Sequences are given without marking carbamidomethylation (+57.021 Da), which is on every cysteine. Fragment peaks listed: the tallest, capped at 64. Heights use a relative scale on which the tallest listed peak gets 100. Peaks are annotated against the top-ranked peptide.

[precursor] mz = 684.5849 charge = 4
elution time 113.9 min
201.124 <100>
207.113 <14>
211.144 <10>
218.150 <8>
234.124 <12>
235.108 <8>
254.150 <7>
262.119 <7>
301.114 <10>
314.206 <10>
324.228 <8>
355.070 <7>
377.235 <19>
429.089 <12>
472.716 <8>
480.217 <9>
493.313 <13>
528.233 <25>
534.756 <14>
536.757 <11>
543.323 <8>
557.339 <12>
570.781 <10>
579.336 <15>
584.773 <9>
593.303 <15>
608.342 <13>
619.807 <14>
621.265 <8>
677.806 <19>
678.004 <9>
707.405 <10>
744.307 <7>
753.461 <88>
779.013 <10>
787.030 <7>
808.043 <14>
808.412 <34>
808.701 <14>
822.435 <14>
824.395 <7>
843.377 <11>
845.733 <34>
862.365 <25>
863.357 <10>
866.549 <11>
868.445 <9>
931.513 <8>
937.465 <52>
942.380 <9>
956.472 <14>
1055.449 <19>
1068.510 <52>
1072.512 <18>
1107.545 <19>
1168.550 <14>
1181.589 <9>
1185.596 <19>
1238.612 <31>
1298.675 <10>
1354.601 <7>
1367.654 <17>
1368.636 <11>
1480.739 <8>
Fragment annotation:
- b2+, 201.124
- y9+, 1068.510
- y8+, 937.465
- y23+++, 845.733
- y11+, 1238.612
- y12+, 1367.654
- y22+++, 808.043
- y7+, 822.435
- y9++, 534.756
- y11++, 619.807
- y4+, 493.313
- y5+, 608.342
- internal-NAD, 301.114
- b3+, 314.206
- y6+, 707.405
- y10+, 1181.589
- y2+, 218.150
- y13+, 1480.739
Sequence: TVLSANADHM[+15.9949]AQIEGLMDDVDFKAK
Reliability: 99%
PTMs: oxidation on M10; Elemental formula: C116H187N31O41S2; Precursor mass error: +5.9 ppm; Explained intensity: 40%; Bond coverage: 13 of 24; Protein's organism: Homo sapiens; Neutral mass: 2734.310 Da

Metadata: The sample material stems from Homo sapiens. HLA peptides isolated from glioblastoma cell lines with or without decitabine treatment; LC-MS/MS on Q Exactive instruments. Conditions of this sample: material: glioblastoma cell line cells. MS/MS fragmentation: HCD.